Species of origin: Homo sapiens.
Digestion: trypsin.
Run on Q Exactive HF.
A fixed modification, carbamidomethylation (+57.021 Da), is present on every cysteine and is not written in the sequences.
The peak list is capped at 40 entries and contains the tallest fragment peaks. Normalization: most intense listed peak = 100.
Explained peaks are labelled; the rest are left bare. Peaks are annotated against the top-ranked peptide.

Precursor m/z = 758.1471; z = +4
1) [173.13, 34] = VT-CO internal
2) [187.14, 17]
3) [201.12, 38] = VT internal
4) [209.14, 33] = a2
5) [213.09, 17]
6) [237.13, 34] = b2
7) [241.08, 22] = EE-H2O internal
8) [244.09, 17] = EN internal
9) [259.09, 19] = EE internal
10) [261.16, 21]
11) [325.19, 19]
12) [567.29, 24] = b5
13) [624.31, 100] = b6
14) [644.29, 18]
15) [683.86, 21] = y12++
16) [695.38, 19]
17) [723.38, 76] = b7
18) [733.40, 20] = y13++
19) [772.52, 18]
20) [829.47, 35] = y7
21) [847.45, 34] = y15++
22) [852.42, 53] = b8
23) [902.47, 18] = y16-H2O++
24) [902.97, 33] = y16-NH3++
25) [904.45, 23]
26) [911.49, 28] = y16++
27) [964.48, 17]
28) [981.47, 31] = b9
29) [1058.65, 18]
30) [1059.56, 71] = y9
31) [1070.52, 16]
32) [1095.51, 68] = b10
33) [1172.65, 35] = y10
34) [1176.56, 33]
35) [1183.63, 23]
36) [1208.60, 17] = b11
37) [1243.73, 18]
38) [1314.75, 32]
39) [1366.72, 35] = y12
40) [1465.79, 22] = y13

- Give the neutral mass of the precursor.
  3028.559 Da, obtained as 4 × (m/z − 1.00728).

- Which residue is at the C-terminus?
  Lysine, K.

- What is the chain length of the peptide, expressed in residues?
  Number of residues: 27.

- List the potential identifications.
  HVTTQGVEENIQEVVGHITEGVCRPLK
P(correct): 0.99

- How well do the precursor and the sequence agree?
  Computed m/z 758.1423, giving +6.4 ppm error.